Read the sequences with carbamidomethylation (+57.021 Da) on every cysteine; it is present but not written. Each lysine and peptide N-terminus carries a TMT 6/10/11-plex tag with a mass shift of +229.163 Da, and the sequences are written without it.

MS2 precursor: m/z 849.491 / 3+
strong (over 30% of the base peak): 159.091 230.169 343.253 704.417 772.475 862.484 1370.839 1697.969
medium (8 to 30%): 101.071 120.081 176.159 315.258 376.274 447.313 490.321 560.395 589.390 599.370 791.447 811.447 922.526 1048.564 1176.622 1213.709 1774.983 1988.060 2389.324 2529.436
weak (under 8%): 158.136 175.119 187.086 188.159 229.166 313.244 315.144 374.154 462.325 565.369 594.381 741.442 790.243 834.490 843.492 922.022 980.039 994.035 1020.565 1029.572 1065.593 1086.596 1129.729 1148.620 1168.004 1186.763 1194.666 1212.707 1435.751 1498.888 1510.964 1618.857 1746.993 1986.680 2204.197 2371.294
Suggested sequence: LFVDSAWQPSGKPDLAK (prob. 0.99)
PTMs: only the fixed ones; Molecular formula: C110[13C]12H191N24[15N]3O31; Theoretical neutral mass: 2545.4513 Da; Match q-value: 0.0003; From protein: VWFA domain-containing protein (NEMVEDRAFT_v1g207953, A7S7E3); Protein positions: 8219-8235; Precursor neutral mass: 2545.451 Da; Order not fixed by the main ion series: P9-S10, P13-D14
Labelled peaks: 230.169 [cleaved tag]; 1370.839 [y9]; 772.475 [y5]; 862.484 [b6]; 343.253 [b1]; 704.417 [b4]; 159.091 [imm. W]; 560.395 [y3]; 376.274 [y1]; 490.321 [b2]; 1176.622 [b8]; 791.447 [b5]; 1048.564 [b7]; 315.258 [a1]; 599.370 [internal PSGK]; 589.390 [b3]; 101.071 [imm. Q]; 447.313 [y2]; 1774.983 [b12]; 120.081 [imm. F]; 811.447 [internal PSGKPD]; 834.490 [a6]; 565.369 [y6^2+]; 1498.888 [y10]; 1020.565 [y15-17^2+]; 994.035 [b14^2+]; 1186.763 [y7]; 1148.620 [a8]; 315.144 [internal WQ]; 843.492 [precursor-18^3+]; 462.325 [a2]; 741.442 [y10-17^2+]; 1746.993 [a12]; 2204.197 [y16]; 922.022 [y13^2+]; 1129.729 [y6]

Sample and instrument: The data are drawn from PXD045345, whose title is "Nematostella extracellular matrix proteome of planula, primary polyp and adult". Sample from Nematostella vectensis. Sample conditions: material: decellularized mesoglea (extracellular matrix). Proteolysis: trypsin. MS instrument: Q Exactive.